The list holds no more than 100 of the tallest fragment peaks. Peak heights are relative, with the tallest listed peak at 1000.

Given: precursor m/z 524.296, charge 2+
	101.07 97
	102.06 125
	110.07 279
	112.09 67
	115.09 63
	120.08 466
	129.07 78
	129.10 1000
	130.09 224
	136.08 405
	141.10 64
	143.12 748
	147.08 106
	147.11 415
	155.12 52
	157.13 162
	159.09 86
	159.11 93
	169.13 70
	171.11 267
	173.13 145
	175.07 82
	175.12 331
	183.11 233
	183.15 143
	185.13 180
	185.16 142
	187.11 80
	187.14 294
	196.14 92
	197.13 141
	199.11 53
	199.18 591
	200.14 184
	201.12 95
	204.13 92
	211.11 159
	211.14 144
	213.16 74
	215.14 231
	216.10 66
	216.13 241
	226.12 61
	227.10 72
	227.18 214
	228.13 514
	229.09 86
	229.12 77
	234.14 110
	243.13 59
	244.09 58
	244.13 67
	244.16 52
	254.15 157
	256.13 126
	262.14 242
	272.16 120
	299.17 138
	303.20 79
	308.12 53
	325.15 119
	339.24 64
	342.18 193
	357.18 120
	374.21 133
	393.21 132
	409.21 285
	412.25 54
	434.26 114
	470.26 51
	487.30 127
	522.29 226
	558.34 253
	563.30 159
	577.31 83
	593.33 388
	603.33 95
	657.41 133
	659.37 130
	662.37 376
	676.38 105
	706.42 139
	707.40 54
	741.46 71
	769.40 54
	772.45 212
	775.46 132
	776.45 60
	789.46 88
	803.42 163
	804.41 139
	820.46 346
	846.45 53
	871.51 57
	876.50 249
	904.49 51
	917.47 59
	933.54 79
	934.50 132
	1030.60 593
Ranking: {"LNNLALFDK": "99%"}
Chemical formula: C48H78N12O14
Theoretical neutral mass: 1046.5760 Da
Observed mass: 1046.577 Da
Order taken from the database: none
Matched peaks:
y1 147.11
y2 262.14
y3 409.21
y4 522.29
y5 593.33
y6 706.42
y7 820.46
y8 934.50
b2 228.13
b3 342.18
y1-H2O 129.10
y1-NH3 130.09
y2-H2O 244.13
y7-NH3 803.42
y8-NH3 917.47
b2-NH3 211.11
b3-NH3 325.15
a2 200.14
NLA internal 299.17
NLAL internal 412.25
F immonium 120.08

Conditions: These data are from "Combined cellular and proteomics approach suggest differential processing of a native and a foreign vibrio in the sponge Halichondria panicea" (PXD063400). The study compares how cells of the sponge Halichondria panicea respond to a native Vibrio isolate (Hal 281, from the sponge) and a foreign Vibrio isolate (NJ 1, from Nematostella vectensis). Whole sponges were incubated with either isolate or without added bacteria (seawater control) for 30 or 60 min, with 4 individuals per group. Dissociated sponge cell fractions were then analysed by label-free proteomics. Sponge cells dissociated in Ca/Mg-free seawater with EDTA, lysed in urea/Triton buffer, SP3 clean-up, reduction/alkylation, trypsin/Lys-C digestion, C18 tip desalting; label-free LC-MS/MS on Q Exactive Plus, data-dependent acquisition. Sample details: organism: Halichondria panicea; material: dissociated sponge cells. Peptides were generated by digestion with trypsin. For these measurements the instrument was Q Exactive Plus and fragmentation was done by HCD.